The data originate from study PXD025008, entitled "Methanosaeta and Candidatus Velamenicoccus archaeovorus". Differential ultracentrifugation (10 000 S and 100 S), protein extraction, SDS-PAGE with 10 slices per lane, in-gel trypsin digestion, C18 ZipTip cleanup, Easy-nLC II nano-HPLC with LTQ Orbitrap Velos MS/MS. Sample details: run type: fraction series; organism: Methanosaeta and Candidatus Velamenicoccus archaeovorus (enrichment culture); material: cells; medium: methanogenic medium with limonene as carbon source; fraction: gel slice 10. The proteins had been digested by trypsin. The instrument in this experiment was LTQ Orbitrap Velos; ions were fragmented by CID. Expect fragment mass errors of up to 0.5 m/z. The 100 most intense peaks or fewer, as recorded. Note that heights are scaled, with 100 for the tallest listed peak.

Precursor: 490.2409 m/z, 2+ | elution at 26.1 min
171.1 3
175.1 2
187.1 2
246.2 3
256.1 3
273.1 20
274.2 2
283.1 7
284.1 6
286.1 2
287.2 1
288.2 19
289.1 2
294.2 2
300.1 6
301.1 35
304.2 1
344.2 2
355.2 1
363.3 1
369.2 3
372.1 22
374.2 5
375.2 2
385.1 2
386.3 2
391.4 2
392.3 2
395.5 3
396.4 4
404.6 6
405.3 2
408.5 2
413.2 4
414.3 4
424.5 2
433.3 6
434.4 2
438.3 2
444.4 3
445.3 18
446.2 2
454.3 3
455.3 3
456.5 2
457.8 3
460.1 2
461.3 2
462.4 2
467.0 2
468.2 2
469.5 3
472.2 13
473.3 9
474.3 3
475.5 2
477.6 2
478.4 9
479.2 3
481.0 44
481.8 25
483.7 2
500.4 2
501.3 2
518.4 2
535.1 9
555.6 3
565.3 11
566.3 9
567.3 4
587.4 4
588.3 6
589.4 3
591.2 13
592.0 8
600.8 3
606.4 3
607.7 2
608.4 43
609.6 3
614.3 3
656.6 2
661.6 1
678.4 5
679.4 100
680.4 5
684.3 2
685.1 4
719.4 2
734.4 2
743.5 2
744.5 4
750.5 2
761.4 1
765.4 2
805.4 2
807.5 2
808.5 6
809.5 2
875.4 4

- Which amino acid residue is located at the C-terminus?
  R, arginine.

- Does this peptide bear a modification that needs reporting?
  No, none.

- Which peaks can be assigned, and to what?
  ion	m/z
y(1)	175.1
y(2)	246.2
a(2)	273.1
b(2)-H2O	283.1
b(2)	301.1
b(3)	372.1
y(3)	374.2
y(4)	445.3
y(4) isotope	446.2
parent-H2O++	481.0
b(4)	535.1
b(5)-H2O	588.3
b(5)	606.4
y(5)	608.4
y(5) isotope	609.6
y(6)	679.4
y(6) isotope	680.4

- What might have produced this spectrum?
  1) NWAYAQAR, 0.99

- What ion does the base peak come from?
  m/z 679.4: y(6), the last 6 residues (AYAQAR), charge 1+.

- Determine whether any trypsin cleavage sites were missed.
  It has none.